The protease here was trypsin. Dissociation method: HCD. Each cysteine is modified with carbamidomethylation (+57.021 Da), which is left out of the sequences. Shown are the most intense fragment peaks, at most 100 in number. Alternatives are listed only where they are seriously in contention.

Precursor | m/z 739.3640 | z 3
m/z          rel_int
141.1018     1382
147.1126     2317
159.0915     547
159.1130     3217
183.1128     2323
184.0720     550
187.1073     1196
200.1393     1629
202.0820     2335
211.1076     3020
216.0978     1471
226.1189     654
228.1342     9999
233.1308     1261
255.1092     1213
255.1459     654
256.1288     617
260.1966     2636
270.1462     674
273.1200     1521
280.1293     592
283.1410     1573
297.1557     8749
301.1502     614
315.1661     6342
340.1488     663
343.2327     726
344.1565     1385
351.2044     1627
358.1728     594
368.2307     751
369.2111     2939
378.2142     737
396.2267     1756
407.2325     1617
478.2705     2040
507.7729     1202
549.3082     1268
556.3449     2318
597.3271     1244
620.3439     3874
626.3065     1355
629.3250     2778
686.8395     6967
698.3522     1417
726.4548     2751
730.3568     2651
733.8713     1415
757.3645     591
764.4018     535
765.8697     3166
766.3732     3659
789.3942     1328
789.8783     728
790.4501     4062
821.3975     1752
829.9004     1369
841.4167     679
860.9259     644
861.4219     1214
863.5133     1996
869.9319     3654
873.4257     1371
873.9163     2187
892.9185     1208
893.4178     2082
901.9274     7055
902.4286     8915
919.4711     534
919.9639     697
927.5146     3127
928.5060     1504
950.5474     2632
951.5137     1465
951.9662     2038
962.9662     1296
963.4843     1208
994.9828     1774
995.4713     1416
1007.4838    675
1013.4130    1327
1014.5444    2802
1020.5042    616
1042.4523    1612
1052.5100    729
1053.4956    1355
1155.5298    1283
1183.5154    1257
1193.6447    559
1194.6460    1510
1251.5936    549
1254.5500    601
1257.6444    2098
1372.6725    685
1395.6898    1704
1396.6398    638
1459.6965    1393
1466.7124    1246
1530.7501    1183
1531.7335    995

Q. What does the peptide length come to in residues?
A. Peptide length = 22 residues.

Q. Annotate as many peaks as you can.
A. 147.11 -> y1, 260.20 -> y2, 407.23 -> y3, 478.27 -> y4, 549.31 -> y5, 620.34 -> y6, 790.45 -> y8, 927.51 -> y9, 1014.54 -> y10, 507.77 -> y10 2+, 1257.64 -> y12, 629.33 -> y12 2+, 1372.67 -> y13, 686.84 -> y13 2+, 1459.70 -> y14, 730.36 -> y14 2+, 1530.75 -> y15, 765.87 -> y15 2+, 829.90 -> y16 2+, 873.43 -> y17 2+, 901.93 -> y18 2+, 994.98 -> y20 2+, 228.13 -> b2, 315.17 -> b3, 343.23 -> y3-CH4SO, 556.34 -> y6-CH4SO, 726.45 -> y8-CH4SO, 863.51 -> y9-CH4SO, 950.55 -> y10-CH4SO, 1193.64 -> y12-CH4SO, 597.33 -> y12-CH4SO 2+, 698.35 -> y14-CH4SO 2+, 733.87 -> y15-CH4SO 2+, 757.36 -> y15-NH3 2+, 821.40 -> y16-NH3 2+, 841.42 -> y17-CH4SO 2+, 869.93 -> y18-CH4SO 2+, 892.92 -> y18-H2O 2+, 893.42 -> y18-NH3 2+, 211.11 -> b2-NH3, 297.16 -> b3-H2O, 396.23 -> b4-H2O, 789.88 -> b16-H2O 2+, 200.14 -> a2, 159.11 -> internal SV-CO, 184.07 -> internal NS-H2O, 187.11 -> internal SV, 202.08 -> internal NS, 216.10 -> internal SQ, 255.11 -> internal GSQ-H2O, 273.12 -> internal GSQ, 283.14 -> internal NSV-H2O, 301.15 -> internal NSV, 344.16 -> internal GSQA, 358.17 -> internal NSVG, 159.09 -> imm W, 766.37 -> y15 2+ isotope, 902.43 -> y18 2+ isotope

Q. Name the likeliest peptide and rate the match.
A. INSVGSQASDGWSHGIAAAM(ox)LK (99%)

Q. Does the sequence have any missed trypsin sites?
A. The peptide contains none.

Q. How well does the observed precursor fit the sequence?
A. Calculated m/z 739.3637 implies an error of +0.5 ppm.